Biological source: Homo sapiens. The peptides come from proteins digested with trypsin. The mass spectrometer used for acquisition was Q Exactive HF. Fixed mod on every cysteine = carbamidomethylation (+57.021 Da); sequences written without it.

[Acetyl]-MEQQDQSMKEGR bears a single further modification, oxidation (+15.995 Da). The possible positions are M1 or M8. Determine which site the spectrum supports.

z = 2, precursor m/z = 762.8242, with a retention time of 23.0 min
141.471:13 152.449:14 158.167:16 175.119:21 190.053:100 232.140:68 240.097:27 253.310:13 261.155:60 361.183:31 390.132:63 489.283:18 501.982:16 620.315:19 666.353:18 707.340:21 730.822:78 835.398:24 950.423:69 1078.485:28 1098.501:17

Looking at b1 at 190.053, y8 at 950.423 and y9 at 1078.485, the match is with M1, not with M8. Site = M1; peptide = [Acetyl]-M[Oxidation]EQQDQSMKEGR.

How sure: 0.99
Interpreted peaks: 175.119 (y1), 190.053 (b1), 232.140 (y2), 361.183 (y3), 489.283 (y4), 620.315 (y5), 707.340 (y6), 730.822 (precursor-CH4SO^2), 835.398 (y7), 950.423 (y8), 1078.485 (y9)